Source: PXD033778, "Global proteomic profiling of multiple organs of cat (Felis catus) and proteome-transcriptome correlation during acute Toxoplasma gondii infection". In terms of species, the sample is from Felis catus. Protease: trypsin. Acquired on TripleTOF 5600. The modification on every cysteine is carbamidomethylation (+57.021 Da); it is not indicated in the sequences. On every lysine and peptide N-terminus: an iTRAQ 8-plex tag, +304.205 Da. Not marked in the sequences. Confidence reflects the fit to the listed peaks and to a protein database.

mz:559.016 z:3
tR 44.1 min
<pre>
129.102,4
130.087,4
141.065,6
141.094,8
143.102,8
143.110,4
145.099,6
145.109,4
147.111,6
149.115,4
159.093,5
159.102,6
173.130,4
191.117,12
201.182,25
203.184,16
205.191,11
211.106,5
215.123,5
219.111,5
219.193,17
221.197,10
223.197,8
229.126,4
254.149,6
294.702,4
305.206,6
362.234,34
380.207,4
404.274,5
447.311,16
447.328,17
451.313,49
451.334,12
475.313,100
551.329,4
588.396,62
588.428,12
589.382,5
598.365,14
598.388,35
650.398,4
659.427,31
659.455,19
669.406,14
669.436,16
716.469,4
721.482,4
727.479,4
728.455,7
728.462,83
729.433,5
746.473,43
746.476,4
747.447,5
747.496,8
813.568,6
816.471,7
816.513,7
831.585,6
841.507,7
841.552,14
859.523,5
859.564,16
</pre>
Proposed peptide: GLLASLFAFK (confident, 99%)
Modified residues: only the fixed ones | Molecular formula: C67[13C]14H131N17[15N]2O18 | Matched intensity: 58% | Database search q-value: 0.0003 | Protein match: C2 domain-containing protein (C2CD2L, A0ABI7ZTK7) | Order not shown by the fragments: none
Fragment annotation: int FA-CO = 191.12, int FA = 219.11, b1 = 362.23, a2 = 447.33, y1 = 451.31, b2 = 475.31, b3 = 588.40, y2 = 598.39, b4 = 659.43, y3 = 669.44, b5-H2O = 728.46, b5 = 746.47, b6-H2O = 841.55, b6 = 859.56